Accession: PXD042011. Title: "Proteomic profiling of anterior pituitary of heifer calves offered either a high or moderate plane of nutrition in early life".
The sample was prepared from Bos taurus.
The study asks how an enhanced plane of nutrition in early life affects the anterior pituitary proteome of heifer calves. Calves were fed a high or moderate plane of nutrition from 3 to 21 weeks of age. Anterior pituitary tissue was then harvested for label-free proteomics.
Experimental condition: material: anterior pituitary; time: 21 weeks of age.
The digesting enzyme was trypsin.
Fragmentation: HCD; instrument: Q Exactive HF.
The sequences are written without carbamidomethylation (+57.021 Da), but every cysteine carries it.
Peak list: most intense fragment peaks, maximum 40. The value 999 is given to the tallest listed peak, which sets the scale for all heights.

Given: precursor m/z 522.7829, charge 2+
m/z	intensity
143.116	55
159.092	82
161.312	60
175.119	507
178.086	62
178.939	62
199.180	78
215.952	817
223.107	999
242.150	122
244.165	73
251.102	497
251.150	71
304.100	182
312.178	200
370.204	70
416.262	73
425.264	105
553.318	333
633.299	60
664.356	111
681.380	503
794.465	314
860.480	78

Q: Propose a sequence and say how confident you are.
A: SYIQQIHR
How sure: very strong, 99%
Alternatives: -

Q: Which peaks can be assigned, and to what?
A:
y1	175.119
y2	312.178
y3	425.264
y4	553.318
y5	681.380
y6	794.465
b2	251.102
y5-17	664.356
a2	223.107
internal IQ	242.150
internal IH	251.150